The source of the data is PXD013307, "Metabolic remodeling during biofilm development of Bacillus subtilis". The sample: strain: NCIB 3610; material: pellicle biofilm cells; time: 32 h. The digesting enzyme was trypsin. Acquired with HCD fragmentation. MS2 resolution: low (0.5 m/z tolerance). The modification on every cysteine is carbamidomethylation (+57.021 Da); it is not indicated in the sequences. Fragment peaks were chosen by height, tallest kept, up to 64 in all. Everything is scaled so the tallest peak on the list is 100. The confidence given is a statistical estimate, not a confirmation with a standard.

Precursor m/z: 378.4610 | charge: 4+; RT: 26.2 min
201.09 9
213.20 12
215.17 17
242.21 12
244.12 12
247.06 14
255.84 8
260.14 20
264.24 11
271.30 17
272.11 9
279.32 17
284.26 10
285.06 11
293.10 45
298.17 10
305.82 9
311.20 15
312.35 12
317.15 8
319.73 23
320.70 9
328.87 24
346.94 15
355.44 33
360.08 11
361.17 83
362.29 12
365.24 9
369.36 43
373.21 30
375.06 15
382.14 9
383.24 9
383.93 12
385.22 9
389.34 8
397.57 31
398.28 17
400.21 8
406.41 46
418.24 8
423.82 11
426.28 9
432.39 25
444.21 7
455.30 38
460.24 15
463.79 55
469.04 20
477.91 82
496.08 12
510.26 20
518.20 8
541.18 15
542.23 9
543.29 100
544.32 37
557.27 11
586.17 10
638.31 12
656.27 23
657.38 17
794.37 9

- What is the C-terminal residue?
  K (lysine).

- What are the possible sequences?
  KLMHQVGCPVTIK 99%

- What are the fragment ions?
  242.21: b2 or y2-H2O
255.84: b4²⁺
260.14: y2
319.73: b5²⁺
361.17: y3
362.29: y3 13C
369.36: b6²⁺
373.21: b3
397.57: b7²⁺
460.24: y4
477.91: b8²⁺
510.26: b4
518.20: b9-NH3²⁺
557.27: y5
638.31: b5
794.37: b7

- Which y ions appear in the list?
  y2, y3, y4 and y5.